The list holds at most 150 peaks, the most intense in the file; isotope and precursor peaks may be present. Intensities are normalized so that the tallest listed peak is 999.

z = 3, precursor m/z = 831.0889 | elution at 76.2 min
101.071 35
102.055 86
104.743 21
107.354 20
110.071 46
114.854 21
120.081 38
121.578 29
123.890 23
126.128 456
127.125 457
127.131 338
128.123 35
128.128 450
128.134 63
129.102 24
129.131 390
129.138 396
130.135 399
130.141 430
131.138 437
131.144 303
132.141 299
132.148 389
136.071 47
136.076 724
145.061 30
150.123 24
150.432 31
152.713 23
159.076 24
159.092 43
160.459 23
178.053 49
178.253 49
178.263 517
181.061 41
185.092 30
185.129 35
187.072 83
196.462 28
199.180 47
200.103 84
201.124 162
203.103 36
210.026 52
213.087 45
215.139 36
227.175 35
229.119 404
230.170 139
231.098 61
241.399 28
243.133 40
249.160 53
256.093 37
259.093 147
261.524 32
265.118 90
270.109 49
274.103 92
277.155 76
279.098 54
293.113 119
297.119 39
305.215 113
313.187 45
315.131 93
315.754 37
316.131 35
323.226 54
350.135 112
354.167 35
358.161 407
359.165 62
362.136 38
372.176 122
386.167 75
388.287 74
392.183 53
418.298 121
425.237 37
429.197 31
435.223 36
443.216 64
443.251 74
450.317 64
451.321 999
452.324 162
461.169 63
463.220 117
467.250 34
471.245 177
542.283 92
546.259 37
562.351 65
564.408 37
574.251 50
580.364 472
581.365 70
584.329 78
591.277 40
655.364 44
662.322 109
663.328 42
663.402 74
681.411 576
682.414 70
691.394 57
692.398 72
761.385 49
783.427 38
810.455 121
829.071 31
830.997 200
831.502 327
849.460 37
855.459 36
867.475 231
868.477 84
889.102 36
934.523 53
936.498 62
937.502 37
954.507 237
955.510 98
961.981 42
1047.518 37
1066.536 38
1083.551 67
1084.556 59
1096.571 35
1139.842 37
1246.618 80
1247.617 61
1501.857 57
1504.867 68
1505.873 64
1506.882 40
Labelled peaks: y1+ +K[+304.2071] (451.321) | y2+ +E (580.364) | y3+ +T (681.411) | y4+ +E (810.455) | y5+ +G (867.475) | y6+ +S (954.507) | y7+ +E (1083.551) | y7++ (542.283) | y8+ +Y (1246.618) | b2+ +VE (229.119) | b3+ +E (358.161) | b4+ +I (471.245) | b5+ +L (584.329) | b6+ +A (655.364) | b7+ +Q (783.427) | y2-H2O+ (562.351) | y3-H2O+ (663.402) | y5-H2O+ (849.460) | y5-H2O++ (425.237) | y6-H2O+ (936.498) | a2+ (201.124) | a4+ (443.251) | internal-SG (145.061) | internal-AD-CO (159.076) | internal-LA (185.129) | internal-AD (187.072) | internal-IL-CO (199.180) | internal-AQ (200.103) | internal-ET-CO (203.103) | internal-ET-H2O (213.087) | internal-EI-CO (215.139) | internal-IL (227.175) | internal-ET (231.098) | internal-EI (243.133) | internal-YL-CO (249.160) | internal-ESG-H2O (256.093) | internal-EE (259.093) | internal-YE-CO (265.118) | internal-ESG (274.103) | internal-YL (277.155) | internal-DY (279.098) | internal-YE (293.113) | internal-LAQ (313.187) | internal-QAD (315.131) | internal-ADY (350.135) | internal-EEI-H2O (354.167) | internal-EEI (372.176) | internal-AQAD (386.167) | internal-DYL (392.183) | internal-ADYL (463.220) | immonium Q (101.071) | immonium E (102.055) | immonium Y (136.076) | whole tag (305.215) | tag reporter (126.128) | tag reporter (127.125) | tag reporter (127.131) | tag reporter (128.123) | tag reporter (128.128) | tag reporter (128.134) | tag reporter (129.131) | tag reporter (129.138) | tag reporter (130.135) | tag reporter (130.141) | tag reporter (131.138) | tag reporter (131.144) | tag reporter (132.141) | tag reporter (132.148) | internal-QAD isotope (316.131) | b3+ isotope (359.165) | y1+ isotope (452.324) | y2+ isotope (581.365) | y3+ isotope (682.414) | y5+ isotope (868.477) | y6-H2O+ isotope (937.502) | y6+ isotope (955.510) | y7+ isotope (1084.556) | y8+ isotope (1247.617)
ID: VEEILAQADYLYESGETEK[+304.2071] (confidence 99%)
PTMs: a TMTpro tag on K19
Theoretical neutral mass: 2490.2338 Da
Precursor error: +4.4 ppm
Explained intensity: 78%
Backbone bonds with an ion: 14 of 18
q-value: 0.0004
Protein match: Regulator of microtubule dynamics protein 1 (Rmdn1, Q9DCV4)
Position in protein: 78-96
Neutral mass: 2490.245 Da
Stretches of unproven order: V1-E2, A8-L11

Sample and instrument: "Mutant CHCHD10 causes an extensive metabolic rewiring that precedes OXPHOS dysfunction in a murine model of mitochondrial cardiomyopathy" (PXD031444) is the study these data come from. The analysed material came from Mus musculus. Recorded for this sample: material: heart. The protein sample was treated with trypsin for digestion. The mass spectrometer used was Orbitrap Fusion Lumos, with HCD as the fragmentation method.